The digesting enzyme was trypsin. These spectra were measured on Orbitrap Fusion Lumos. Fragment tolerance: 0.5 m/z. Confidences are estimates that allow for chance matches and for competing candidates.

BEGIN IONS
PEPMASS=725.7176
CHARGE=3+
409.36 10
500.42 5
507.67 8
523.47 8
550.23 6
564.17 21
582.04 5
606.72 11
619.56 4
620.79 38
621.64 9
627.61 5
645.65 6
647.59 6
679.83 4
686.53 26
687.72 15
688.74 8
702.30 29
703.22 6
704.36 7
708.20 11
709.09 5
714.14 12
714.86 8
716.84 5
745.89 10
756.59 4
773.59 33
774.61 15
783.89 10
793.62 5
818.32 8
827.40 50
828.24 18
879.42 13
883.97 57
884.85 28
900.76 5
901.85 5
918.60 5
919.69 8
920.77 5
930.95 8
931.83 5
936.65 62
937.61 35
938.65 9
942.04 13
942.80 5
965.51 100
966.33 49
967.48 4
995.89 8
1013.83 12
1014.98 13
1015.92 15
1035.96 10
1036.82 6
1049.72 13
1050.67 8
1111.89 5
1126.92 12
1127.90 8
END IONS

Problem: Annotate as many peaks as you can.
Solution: 409.36 = y3 +DFK, 523.47 = y4 +N, 686.53 = y5 +Y, 773.59 = y6 +S, 936.65 = y7 +Y, 1049.72 = y8 +L, 582.04 = y9^2 +L, 500.42 = b4, 647.59 = b5 +F, 900.76 = b8 +GPV, 1013.83 = b9 +I, 507.67 = b9^2, 1126.92 = b10 +L, 564.17 = b10^2, 620.79 = b11^2 +L, 702.30 = b12^2 +Y, 745.89 = b13^2 +S, 827.40 = b14^2 +Y, 883.97 = b15^2 +N, 918.60 = y7-H2O, 919.69 = y7-NH3, 619.56 = a5, 687.72 = y5 13C, 774.61 = y6 13C, 920.77 = y7-NH3 13C, 937.61 = y7 13C, 1050.67 = y8 13C, 1127.90 = b10 13C

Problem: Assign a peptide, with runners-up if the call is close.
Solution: KEEIFGPVILLYSYNDFK, confident